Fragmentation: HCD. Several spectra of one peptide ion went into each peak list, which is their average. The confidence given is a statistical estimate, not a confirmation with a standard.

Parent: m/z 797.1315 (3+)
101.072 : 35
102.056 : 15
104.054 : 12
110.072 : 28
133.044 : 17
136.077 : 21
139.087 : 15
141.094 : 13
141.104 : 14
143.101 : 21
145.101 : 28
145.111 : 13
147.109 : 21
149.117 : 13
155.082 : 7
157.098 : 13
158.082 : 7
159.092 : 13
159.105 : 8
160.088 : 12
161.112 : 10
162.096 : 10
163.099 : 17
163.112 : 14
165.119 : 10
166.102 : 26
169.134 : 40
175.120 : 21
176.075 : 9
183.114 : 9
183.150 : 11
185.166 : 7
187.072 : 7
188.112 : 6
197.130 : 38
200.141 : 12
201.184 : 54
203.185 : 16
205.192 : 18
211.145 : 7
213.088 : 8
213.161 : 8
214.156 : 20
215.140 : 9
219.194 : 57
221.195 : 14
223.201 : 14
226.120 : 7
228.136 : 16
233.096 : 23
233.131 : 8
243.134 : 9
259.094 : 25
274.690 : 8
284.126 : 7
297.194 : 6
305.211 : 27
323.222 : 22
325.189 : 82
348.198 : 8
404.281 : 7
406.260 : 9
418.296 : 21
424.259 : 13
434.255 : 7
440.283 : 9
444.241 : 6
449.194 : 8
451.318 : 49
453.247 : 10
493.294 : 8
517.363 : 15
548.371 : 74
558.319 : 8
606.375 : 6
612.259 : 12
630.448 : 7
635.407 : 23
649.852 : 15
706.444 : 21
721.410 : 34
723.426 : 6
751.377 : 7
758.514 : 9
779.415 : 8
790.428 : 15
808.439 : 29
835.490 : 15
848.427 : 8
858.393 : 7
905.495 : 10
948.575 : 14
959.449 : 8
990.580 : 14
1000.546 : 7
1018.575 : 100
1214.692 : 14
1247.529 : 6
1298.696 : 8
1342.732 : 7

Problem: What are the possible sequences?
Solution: [+304.2054]-TSLDSPLPVQVLEASPK[+304.2054]
P(correct): 99%

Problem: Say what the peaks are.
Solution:
101.072 immonium Q
102.056 immonium E
274.690 y2++
305.211 cleaved tag
325.189 internal PVQ
406.260 b1
424.259 internal PVQV
440.283 internal VQVL
451.318 y1
493.294 b2
548.371 y2
606.375 b3
635.407 y3
706.444 y4
721.410 b4
790.428 b5-H2O
808.439 b5
835.490 y5
905.495 b6
948.575 y6
990.580 a7
1000.546 b7-H2O
1018.575 b7
1214.692 b9
1342.732 b10

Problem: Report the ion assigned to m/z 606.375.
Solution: mz=606.375; ion=b3; description=the first 3 residues (TSL), charge 1+

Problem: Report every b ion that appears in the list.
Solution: b1, b2, b3, b4, b5, b6, b7, b9 and b10.